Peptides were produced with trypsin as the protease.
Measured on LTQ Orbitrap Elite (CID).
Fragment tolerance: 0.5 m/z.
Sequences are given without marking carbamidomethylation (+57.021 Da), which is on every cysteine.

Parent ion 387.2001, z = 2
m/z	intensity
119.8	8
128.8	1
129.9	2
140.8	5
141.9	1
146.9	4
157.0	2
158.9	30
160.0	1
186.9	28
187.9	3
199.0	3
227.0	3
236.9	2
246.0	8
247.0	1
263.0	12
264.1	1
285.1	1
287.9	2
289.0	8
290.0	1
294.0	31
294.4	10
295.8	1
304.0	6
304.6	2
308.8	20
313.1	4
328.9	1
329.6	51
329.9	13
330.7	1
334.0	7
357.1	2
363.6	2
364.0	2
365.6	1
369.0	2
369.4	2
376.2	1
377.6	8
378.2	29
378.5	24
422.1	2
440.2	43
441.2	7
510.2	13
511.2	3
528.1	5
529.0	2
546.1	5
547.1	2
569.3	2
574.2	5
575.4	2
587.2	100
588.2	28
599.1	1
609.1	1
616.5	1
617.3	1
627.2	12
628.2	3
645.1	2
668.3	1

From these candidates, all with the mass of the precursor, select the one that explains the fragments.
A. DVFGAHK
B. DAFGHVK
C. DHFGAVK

Final answer: B, DAFGHVK. Matches (b and y ions) = 3 for A, 10 for B and 6 for C.

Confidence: 0.95
Peak identities: 587.2 is y5; 329.6 is y6++; 440.2 is y4; 294.0 is y5++; 158.9 is a2; 378.2 is precursor-H2O++; 588.2 is y5 M+1; 186.9 is b2; 510.2 is b5-H2O; 627.2 is b6; 246.0 is y2; 119.8 is imm. F; 441.2 is y4 M+1; 334.0 is b3; 528.1 is b5; 146.9 is y1; 628.2 is b6 M+1; 511.2 is b5-H2O M+1; 529.0 is b5 M+1